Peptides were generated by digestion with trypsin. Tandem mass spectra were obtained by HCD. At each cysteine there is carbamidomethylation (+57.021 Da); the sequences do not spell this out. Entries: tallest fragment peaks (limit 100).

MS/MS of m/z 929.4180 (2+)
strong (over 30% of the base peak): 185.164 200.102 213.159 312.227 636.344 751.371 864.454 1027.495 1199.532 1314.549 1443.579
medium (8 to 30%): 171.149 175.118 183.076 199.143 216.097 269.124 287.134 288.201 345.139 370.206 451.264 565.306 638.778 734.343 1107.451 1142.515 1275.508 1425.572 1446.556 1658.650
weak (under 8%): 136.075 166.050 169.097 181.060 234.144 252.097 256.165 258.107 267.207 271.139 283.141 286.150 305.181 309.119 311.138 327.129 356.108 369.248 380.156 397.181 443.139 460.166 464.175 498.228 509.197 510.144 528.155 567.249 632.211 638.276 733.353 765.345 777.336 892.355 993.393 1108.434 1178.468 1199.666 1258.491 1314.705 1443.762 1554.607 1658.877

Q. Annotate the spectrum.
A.
| m/z | ion |
|---|---|
| 136.075 | imm(Y) |
| 175.118 | y1 |
| 183.076 | b2-NH3 |
| 200.102 | b2 |
| 269.124 | b3-H2O |
| 287.134 | b3 |
| 288.201 | y2 |
| 327.129 | internal-SQE-H2O |
| 345.139 | internal-SQE |
| 397.181 | b4-H2O |
| 451.264 | y3 |
| 460.166 | internal-SQED |
| 464.175 | internal-N(deam)ANY |
| 565.306 | y4 |
| 636.344 | y5 |
| 734.343 | y6-NH3 |
| 751.371 | y6 |
| 864.454 | y7 |
| 1107.451 | b10 |
| 1275.508 | b12-H2O |

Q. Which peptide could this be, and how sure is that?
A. AQSQEDGDYIN(deam)ANYIR
Confidence: 0.99

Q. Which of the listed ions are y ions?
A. y1, y2, y3, y4, y5, y6 and y7.